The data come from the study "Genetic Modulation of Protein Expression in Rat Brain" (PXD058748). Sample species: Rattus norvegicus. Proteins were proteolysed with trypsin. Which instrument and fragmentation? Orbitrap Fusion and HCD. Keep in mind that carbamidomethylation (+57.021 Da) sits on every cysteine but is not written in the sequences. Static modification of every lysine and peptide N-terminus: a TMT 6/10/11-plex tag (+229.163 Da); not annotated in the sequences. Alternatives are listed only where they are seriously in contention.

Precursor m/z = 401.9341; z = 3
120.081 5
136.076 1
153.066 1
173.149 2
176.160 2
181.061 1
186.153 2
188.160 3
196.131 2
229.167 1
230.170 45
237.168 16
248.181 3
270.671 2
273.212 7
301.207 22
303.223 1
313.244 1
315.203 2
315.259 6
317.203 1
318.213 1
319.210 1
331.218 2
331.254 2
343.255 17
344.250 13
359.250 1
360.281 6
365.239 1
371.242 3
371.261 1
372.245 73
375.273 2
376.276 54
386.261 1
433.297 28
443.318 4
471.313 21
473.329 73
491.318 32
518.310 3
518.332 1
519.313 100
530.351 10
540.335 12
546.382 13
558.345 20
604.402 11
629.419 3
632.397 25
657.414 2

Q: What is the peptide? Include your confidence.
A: AAFLVPK
ID confidence: 0.95
Close rivals: none

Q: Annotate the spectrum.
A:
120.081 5 imm F
136.076 1 ?
153.066 1 ?
173.149 2 ?
176.160 2 ?
181.061 1 ?
186.153 2 ?
188.160 3 ?
196.131 2 ?
229.167 1 y4+++
230.170 45 cleaved tag
237.168 16 y2++
248.181 3 ?
270.671 2 ?
273.212 7 a1
301.207 22 b1
303.223 1 ?
313.244 1 ?
315.203 2 ?
315.259 6 ?
317.203 1 ?
318.213 1 ?
319.210 1 ?
331.218 2 ?
331.254 2 ?
343.255 17 ?
344.250 13 a2
359.250 1 y1-NH3
360.281 6 ?
365.239 1 ?
371.242 3 ?
371.261 1 ?
372.245 73 b2
375.273 2 ?
376.276 54 y1
386.261 1 ?
433.297 28 ?
443.318 4 ?
471.313 21 ?
473.329 73 y2
491.318 32 a3
518.310 3 ?
518.332 1 ?
519.313 100 b3
530.351 10 ?
540.335 12 ?
546.382 13 ?
558.345 20 ?
604.402 11 a4
629.419 3 ?
632.397 25 b4
657.414 2 ?